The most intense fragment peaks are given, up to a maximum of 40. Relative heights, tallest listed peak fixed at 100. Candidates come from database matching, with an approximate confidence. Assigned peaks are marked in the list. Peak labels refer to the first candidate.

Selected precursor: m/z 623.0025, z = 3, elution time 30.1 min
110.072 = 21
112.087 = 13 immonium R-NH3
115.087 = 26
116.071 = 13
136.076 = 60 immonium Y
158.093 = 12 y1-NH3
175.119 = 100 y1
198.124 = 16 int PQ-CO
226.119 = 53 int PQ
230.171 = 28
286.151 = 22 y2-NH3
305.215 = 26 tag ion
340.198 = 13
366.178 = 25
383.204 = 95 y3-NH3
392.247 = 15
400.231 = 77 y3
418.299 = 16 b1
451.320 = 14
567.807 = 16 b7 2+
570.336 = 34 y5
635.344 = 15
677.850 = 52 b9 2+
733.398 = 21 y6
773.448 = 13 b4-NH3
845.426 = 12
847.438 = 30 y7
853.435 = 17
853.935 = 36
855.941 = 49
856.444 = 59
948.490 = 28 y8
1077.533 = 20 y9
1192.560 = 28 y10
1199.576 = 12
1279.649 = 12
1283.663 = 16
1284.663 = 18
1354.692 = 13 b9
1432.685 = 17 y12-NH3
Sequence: [TMTpro]-LTRDETNYGIPQR
Confidence: 0.99
Mods: a TMTpro tag on the N-terminus
Molecular formula: C74[13C]7H132N22[15N]2O26
Monoisotopic mass: 1865.9920 Da
Mass error: -3.4 ppm
Share of listed intensity explained: 66%
Backbone bonds with an ion: 10 of 12
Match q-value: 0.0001
Protein's organism: Homo sapiens
Order taken from the database: T2-R3, P11-Q12

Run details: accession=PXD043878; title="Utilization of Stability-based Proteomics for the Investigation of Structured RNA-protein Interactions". The sample comes from Homo sapiens. Sample details: strain: LNCaP; material: nuclear lysate. Cleavage enzyme: trypsin. Acquired on Orbitrap Exploris 480 with HCD.